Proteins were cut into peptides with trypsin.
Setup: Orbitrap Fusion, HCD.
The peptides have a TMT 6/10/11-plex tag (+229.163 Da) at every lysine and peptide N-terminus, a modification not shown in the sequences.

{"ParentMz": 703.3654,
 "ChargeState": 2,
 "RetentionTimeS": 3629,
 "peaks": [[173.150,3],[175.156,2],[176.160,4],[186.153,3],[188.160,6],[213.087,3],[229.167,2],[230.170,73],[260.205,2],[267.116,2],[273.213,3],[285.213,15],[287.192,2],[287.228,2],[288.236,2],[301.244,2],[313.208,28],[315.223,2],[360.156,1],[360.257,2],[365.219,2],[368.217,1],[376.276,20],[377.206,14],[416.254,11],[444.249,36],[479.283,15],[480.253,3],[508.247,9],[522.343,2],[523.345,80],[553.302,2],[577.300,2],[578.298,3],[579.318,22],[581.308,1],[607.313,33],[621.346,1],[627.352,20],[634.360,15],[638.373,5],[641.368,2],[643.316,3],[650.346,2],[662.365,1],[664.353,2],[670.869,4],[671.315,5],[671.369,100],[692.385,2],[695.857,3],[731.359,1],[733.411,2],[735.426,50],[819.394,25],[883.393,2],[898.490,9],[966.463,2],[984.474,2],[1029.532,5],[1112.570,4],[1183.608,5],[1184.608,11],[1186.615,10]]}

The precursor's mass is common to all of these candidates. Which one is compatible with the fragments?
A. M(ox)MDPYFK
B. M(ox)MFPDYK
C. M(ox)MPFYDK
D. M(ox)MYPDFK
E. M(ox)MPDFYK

Answer: D, M(ox)MYPDFK.

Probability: 0.99
Labelled peaks:
230.170	tag ion
360.156	int(PDF)
368.217	y4++
376.276	y1
377.206	b1
444.249	b2-CH4SO
480.253	a2
508.247	b2
523.345	y2
607.313	b3-CH4SO
621.346	y3-NH3
638.373	y3
643.316	a3
671.315	b3
671.369	prec-CH4SO++
735.426	y4
819.394	b5-CH4SO
883.393	b5
898.490	y5
966.463	b6-CH4SO
1029.532	y6